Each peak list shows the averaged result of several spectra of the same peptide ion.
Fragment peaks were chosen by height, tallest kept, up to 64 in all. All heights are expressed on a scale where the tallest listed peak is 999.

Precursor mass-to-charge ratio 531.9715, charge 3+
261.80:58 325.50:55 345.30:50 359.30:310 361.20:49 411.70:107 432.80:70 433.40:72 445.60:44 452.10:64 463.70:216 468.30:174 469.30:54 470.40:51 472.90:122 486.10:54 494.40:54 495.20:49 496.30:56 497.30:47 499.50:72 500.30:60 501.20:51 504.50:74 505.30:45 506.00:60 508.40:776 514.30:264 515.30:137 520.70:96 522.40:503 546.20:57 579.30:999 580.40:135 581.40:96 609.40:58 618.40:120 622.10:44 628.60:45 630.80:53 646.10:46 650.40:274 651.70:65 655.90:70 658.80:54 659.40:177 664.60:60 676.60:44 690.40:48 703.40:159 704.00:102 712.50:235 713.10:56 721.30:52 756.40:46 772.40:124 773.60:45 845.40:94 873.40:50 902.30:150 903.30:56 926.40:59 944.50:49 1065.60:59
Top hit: GIYVIILTAAGYPSR (0.99)
Calculated monoisotopic mass: 1592.8926 Da; Bond coverage: 9 of 14; Species: Schizosaccharomyces pombe
Fragment matches:
579.30 y5
508.40 b10(2+)
522.40 y4
359.30 y3
650.40 y6
712.50 y13(2+)
659.40 b6
468.30 y9(2+)
703.40 y7-H2O or y13-H2O(2+)
580.40 y5 iso1
772.40 b7
472.90 b9(2+)
618.40 b12(2+)
411.70 y8(2+)
433.40 b4
721.30 y7
944.50 b9
773.60 b7 iso1

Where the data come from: The sample was prepared from Schizosaccharomyces pombe. Frag. method: CID. Fragment masses are of low resolution, good to about 0.5 m/z.